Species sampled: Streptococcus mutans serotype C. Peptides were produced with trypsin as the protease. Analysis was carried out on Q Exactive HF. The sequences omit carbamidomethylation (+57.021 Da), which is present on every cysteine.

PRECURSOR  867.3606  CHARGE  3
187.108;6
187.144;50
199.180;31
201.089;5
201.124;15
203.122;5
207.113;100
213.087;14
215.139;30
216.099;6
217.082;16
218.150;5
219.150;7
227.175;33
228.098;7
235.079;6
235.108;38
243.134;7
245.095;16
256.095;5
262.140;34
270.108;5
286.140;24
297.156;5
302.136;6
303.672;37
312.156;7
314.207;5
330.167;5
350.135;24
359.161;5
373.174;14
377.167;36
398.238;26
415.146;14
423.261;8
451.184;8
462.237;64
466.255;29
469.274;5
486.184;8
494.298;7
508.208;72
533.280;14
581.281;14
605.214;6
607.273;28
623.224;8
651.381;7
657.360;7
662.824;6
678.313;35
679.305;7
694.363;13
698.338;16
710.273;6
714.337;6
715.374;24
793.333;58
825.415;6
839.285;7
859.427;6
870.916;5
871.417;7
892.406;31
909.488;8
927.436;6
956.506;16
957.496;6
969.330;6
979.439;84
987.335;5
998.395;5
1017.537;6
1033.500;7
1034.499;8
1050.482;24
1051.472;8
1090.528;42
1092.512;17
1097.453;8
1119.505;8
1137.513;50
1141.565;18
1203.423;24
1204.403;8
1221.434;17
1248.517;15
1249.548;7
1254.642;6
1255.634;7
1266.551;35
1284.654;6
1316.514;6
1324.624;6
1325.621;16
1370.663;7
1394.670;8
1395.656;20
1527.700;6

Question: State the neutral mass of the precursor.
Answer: By the relation M = (m/z − 1.00728) × 3, M is 2599.060 Da.

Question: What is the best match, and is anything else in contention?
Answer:
1) SFDTGDSM(+15.99)YNSLESASVDAVMDDK (prob. 0.99)

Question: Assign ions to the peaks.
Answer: 187.108 int SV | 201.124 int SL | 207.113 a2 | 215.139 int LE-CO | 217.082 int DT | 235.108 b2 | 243.134 int LE | 262.140 y2 | 286.140 int VDA | 302.136 int SVD | 312.156 int SLE-H2O | 330.167 int SLE | 350.135 b3 | 359.161 y3-H2O | 373.174 int ASVD | 377.167 y3 | 451.184 b4 | 508.208 b5 | 605.214 b6-H2O | 607.273 y5 | 623.224 b6 | 678.313 y6 | 710.273 b7 | 793.333 y7 | 839.285 b8-H2O | 892.406 y8 | 979.439 y9 | 1050.482 y10 | 1119.505 y11-H2O | 1137.513 y11 | 1203.423 b11-H2O | 1204.403 b11-NH3 | 1221.434 b11 | 1266.551 y12 | 1316.514 b12-H2O
Probable co-eluting peptide: ILVFGHQNPDSDAIGSSMAYAYLK (3+), giving 227.175 b2 | 423.261 y3 | 494.298 y4 | 657.360 y5 | 909.488 b8 | 1033.500 y9 | 1090.528 y10 | 1394.670 b13